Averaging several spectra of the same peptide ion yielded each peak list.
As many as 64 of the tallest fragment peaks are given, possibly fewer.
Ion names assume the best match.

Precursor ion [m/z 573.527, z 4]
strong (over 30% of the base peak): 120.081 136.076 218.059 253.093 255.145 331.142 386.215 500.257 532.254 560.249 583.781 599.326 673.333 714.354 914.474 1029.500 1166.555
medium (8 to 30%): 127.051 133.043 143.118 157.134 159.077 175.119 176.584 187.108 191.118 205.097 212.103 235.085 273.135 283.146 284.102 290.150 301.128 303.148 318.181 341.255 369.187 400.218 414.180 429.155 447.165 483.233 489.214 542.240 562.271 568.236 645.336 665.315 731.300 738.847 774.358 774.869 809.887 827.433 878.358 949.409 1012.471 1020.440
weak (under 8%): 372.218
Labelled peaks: y1 +R 175.119; y3 +NP 386.215; y4 +N 500.257; y5 +V 599.326; y6 +D 714.354; y7 +L 827.433; y8 +S 914.474; y9 +D 1029.500; y10 +H 1166.555; y10++ 583.781; y11++ +Y 665.315; y12++ +F 738.847; y13++ +A 774.358; y14++ +A 809.887; b2 +C(cam)G 218.059; b3 +I 331.142; b5 +TG 489.214; b6 +A 560.249; b7 +L 673.333; y2-NH3 255.145; y3-NH3 369.187; y4-NH3 483.233; y9-NH3 1012.471; b4-H2O 414.180; b6-H2O 542.240; a1 133.043; a3 303.148; a6 532.254; a7 645.336; internal TG 159.077; internal NP 212.103; internal HD 253.093; internal YH-CO 273.135; internal AAF 290.150; internal YH 301.128; imm. F 120.081; imm. Y 136.076; y13++ M+1 774.869
Peptide: C(cam)GITGALAAFYHDSLDVNNPR (very strong, 99%)
Modifications: carbamidomethylation on C1; Calculated monoisotopic mass: 2290.0801 Da; Backbone bonds with an ion: 17 of 20; Organism: Escherichia coli; Stretches of unproven order: C1-G2, T4-G5, N19-P20

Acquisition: Sample source (organism): Escherichia coli. Fragmentation was carried out by HCD.